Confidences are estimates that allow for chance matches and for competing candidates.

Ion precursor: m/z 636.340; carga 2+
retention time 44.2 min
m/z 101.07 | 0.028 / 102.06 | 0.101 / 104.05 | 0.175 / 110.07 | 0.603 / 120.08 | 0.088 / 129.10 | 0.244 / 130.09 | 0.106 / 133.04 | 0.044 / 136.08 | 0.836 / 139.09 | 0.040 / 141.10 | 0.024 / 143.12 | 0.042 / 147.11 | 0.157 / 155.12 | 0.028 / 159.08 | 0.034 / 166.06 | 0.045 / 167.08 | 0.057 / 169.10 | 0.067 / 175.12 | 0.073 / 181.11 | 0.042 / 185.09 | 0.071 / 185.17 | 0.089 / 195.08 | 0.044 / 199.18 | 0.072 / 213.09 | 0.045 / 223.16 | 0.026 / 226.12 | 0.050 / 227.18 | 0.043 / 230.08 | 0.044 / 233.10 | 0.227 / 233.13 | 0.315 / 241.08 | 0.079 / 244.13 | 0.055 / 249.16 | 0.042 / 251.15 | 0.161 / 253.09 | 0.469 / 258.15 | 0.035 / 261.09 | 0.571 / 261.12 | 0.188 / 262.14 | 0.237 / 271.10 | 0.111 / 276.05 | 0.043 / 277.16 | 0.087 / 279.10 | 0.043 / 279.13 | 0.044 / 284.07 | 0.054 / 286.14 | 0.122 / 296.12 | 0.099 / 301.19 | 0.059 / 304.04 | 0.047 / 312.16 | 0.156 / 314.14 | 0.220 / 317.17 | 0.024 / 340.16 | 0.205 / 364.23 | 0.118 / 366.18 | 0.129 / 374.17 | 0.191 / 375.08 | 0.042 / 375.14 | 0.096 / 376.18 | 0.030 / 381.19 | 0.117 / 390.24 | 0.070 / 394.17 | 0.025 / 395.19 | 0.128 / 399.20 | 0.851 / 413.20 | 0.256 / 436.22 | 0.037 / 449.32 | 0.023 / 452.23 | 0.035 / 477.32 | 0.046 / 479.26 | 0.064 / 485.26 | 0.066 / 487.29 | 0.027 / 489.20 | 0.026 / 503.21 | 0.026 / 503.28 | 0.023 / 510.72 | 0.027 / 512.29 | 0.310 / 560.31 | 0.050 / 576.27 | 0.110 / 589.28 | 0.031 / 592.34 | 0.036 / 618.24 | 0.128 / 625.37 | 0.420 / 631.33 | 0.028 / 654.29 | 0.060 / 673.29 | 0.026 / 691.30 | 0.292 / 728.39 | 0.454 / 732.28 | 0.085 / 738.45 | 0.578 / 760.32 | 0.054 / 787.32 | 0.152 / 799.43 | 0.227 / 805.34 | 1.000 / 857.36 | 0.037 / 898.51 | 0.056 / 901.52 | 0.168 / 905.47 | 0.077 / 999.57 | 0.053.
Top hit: MELVAPAGNLEK
Match confidence: very high, 99%
Intensity explained: 18% | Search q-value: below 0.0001 | Measured neutral mass: 1270.665 Da | Residues the ladder does not order: M1-E2, P6-A7, N9-E11
Matched peaks:
b2	261.09
y7	728.39
y1-H2O	129.10
a2	233.10
y8	799.43
b3	374.17
imm M	104.05
y1	147.11
y1-NH3	130.09
imm E	102.06
y5	560.31
y2-H2O	258.15
y4	503.28

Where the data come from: Proteins were cut into peptides with trypsin. Measurements were performed with Q Exactive as the instrument.